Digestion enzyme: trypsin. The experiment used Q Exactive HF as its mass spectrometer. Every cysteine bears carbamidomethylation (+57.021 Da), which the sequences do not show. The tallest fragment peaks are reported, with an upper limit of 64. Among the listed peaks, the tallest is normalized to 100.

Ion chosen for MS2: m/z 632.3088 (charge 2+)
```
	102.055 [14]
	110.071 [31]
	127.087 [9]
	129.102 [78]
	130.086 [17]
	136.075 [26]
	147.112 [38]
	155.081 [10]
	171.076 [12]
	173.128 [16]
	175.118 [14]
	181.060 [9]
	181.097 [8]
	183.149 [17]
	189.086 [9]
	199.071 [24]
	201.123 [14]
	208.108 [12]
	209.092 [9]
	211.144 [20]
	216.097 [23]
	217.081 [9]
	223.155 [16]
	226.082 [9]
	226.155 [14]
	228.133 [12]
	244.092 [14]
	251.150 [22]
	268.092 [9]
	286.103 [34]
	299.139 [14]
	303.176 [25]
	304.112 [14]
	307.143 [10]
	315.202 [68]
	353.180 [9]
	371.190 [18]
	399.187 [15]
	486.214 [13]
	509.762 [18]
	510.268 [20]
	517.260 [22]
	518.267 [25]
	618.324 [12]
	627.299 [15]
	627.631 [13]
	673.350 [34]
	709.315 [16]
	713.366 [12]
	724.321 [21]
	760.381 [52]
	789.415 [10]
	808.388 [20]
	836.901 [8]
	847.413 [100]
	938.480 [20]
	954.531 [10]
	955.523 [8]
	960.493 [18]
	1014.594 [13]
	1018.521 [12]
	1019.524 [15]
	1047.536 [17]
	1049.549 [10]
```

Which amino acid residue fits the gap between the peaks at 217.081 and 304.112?
It works out to 87.031, which fits serine (S) (residue mass 87.032).

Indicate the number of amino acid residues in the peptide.
Residue count: 13.

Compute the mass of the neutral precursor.
By the relation M = (m/z − 1.00728) × 2, M is 1262.603 Da.

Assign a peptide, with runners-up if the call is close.
  ESSLSSGVSDPAK - very strong, 99%

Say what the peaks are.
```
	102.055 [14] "a1"
	110.071 [31] "n/a"
	127.087 [9] "n/a"
	129.102 [78] "y1-H2O"
	130.086 [17] "y1-NH3"
	136.075 [26] "n/a"
	147.112 [38] "y1"
	155.081 [10] "n/a"
	171.076 [12] "n/a"
	173.128 [16] "n/a"
	175.118 [14] "n/a"
	181.060 [9] "n/a"
	181.097 [8] "n/a"
	183.149 [17] "n/a"
	189.086 [9] "a2"
	199.071 [24] "b2-H2O"
	201.123 [14] "y2-NH3"
	208.108 [12] "n/a"
	209.092 [9] "n/a"
	211.144 [20] "n/a"
	216.097 [23] "n/a"
	217.081 [9] "b2"
	223.155 [16] "n/a"
	226.082 [9] "n/a"
	226.155 [14] "n/a"
	228.133 [12] "n/a"
	244.092 [14] "n/a"
	251.150 [22] "n/a"
	268.092 [9] "n/a"
	286.103 [34] "b3-H2O"
	299.139 [14] "n/a"
	303.176 [25] "n/a"
	304.112 [14] "b3"
	307.143 [10] "n/a"
	315.202 [68] "y3"
	353.180 [9] "n/a"
	371.190 [18] "n/a"
	399.187 [15] "b4-H2O"
	486.214 [13] "b5-H2O"
	509.762 [18] "n/a"
	510.268 [20] "n/a"
	517.260 [22] "y5"
	518.267 [25] "n/a"
	618.324 [12] "n/a"
	627.299 [15] "n/a"
	627.631 [13] "n/a"
	673.350 [34] "y7"
	709.315 [16] "n/a"
	713.366 [12] "n/a"
	724.321 [21] "n/a"
	760.381 [52] "y8"
	789.415 [10] "n/a"
	808.388 [20] "n/a"
	836.901 [8] "n/a"
	847.413 [100] "y9"
	938.480 [20] "n/a"
	954.531 [10] "n/a"
	955.523 [8] "n/a"
	960.493 [18] "y10"
	1014.594 [13] "n/a"
	1018.521 [12] "n/a"
	1019.524 [15] "n/a"
	1047.536 [17] "y11"
	1049.549 [10] "n/a"
```

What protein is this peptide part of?
Retinol dehydrogenase 14 (100123849, A0A7M7TDV8), residues 315 to 327.

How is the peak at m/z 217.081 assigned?
The signal at m/z 217.081 corresponds to b2, namely the first 2 residues (ES), charge 1+.

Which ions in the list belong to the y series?
y1, y3, y5, y7, y8, y9, y10 and y11.